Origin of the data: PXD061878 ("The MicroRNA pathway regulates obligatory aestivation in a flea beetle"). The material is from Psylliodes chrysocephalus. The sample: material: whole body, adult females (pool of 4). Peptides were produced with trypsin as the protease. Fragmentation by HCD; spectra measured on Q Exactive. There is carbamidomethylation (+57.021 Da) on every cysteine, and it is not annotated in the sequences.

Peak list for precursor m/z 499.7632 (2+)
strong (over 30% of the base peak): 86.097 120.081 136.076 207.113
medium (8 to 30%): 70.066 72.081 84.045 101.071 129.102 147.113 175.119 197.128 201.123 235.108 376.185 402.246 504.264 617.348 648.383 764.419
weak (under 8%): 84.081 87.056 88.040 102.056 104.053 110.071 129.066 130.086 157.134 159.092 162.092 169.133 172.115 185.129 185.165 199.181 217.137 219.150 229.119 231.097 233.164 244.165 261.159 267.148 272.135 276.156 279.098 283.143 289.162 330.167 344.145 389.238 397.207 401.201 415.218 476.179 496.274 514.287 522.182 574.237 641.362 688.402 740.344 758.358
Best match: SFFIDIEK
Match probability: 0.99
Molecular formula: C48H71N9O14
Theoretical neutral mass: 997.5120 Da
Explained intensity: 56%
Bonds covered: 6 of 7
Source protein: C-type lectin domain-containing protein (PSYICH_LOCUS6975, A0A9P0CPE6)
Location: 38-45
Order not shown by the fragments: S1-F2
Peaks accounted for: 84.045 is Imm-E-H2O, 84.081 is Imm-K-NH3, 86.097 is Imm-L/I, 88.040 is Imm-D, 102.056 is Imm-E, 120.081 is Imm-F, 129.102 is y1-H2O, 130.086 is y1-NH3, 147.113 is y1, 201.123 is int. ID-CO, 207.113 is a2, 229.119 is int. ID, 233.164 is int. FI-CO, 235.108 is b2, 261.159 is int. FI, 276.156 is y2, 376.185 is int. FID, 389.238 is y3, 504.264 is y4, 617.348 is y5, 764.419 is y6